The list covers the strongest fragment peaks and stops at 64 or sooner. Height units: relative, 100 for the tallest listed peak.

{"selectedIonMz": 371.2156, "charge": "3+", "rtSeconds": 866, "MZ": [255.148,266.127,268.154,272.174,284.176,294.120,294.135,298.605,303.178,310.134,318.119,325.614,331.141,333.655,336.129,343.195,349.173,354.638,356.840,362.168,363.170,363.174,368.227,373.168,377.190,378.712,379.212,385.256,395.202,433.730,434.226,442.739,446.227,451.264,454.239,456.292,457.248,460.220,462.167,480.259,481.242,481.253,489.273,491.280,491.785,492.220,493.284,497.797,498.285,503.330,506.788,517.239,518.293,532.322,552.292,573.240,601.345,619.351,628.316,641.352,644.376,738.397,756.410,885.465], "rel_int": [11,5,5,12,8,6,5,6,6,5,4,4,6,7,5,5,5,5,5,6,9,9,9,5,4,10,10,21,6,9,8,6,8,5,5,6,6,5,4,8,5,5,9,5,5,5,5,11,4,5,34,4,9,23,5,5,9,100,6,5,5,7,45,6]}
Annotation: [(255.148, "y2-NH3"), (272.174, "y2"), (368.227, "y3-NH3"), (378.712, "y6²⁺"), (385.256, "y3"), (433.730, "y7-H2O²⁺"), (434.226, "y7-NH3²⁺"), (442.739, "y7²⁺"), (481.253, "internal KQHS"), (493.284, "b4"), (506.788, "y8²⁺"), (532.322, "y4"), (601.345, "y5-H2O"), (619.351, "y5"), (738.397, "y6-H2O"), (756.410, "y6")]
Peptide matches:
1. VKQHSFLPR	secure, 99%
PTMs: none
Explained intensity: 52%
Cleavages seen: 7 of 8
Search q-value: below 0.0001
Measured neutral mass: 1110.625 Da

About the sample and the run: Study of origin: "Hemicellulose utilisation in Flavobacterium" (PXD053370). The sample analysed here came from Flavobacterium sp. F52. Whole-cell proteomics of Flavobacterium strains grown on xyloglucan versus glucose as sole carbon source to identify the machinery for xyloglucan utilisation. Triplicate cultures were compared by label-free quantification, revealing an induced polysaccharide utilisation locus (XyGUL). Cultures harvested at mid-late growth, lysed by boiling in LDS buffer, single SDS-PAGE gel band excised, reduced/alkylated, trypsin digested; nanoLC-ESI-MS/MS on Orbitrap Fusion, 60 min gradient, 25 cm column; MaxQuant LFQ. Experimental condition: material: whole cells; medium: minimal A medium with glucose. The proteins underwent trypsin digestion. The instrument in this experiment was Orbitrap Fusion.